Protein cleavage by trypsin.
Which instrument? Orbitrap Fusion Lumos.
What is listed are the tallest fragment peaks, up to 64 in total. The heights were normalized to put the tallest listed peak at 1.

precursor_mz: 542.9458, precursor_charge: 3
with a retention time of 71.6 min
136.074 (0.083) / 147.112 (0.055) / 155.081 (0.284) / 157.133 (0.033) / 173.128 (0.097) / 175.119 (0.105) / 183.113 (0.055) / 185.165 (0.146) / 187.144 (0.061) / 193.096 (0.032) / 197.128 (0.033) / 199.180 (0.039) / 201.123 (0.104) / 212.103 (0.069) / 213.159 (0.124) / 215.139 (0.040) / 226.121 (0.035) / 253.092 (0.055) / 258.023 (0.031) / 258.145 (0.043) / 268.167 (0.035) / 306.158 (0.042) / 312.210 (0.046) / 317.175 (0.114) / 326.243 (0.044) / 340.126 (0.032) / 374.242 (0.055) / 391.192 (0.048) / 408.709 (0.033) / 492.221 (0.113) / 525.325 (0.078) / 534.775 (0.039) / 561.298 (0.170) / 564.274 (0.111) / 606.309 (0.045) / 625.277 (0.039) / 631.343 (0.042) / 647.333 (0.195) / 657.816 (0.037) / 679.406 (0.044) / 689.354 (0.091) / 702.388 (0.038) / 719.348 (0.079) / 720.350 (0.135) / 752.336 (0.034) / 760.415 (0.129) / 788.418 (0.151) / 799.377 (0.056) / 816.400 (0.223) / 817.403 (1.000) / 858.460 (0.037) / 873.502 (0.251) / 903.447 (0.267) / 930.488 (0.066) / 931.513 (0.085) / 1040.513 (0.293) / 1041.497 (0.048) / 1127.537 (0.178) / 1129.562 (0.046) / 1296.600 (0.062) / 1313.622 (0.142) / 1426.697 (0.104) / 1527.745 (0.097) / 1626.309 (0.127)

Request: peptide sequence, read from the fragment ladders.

Charge 3+ and m/z 542.9458 put the neutral mass of the precursor at 1625.816 Da.

For the y series, read from the C-terminus and start from water plus a proton (19.018):
y1 175.119: +156.101 = R
y3 391.192: +216.073 = maybe D + T, or E + S; order not shown
y5 561.298: +170.106 = maybe A + V, or G + L/I; order not shown
y6 689.354: +128.056 = Q
y7 788.418: +99.064 = V
y8 903.447: +115.029 = D
y9 1040.513: +137.066 = H
y10 1127.537: +87.024 = S
y11 1313.622: +186.085 = W
y12 1426.697: +113.075 = L/I
y13 1527.745: +101.048 = T
Between the last y ion and the whole peptide (MH+): 99.08 = V

These steps get as far as VTLWSHDVQ[170.106][216.073]R, leaving the gaps open. L = Leu or Ile.

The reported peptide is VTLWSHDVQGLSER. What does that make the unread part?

The gap of 170.106 is GL, calculated 170.106.
The gap of 216.073 is SE, calculated 216.075.
The peptide's calculated mass is 1625.816 Da.

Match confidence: secure
Matched peaks:
y1 175.12
y3 391.19
y5 561.30
y6 689.35
y7 788.42
y8 903.45
y9 1040.51
y10 1127.54
y10 2+ 564.27
y11 1313.62
y12 1426.70
y13 1527.75
b2 201.12
y11-NH3 1296.60
b2-H2O 183.11
a2 173.13
GLS internal 258.15
SHD internal 340.13
Probably co-isolated: LVLLGESAVGK, charge 2, m/z 543.33; its peaks: y1 147.11, b2 213.16, b3 326.24, y7 647.33, y8 760.42, y9 873.50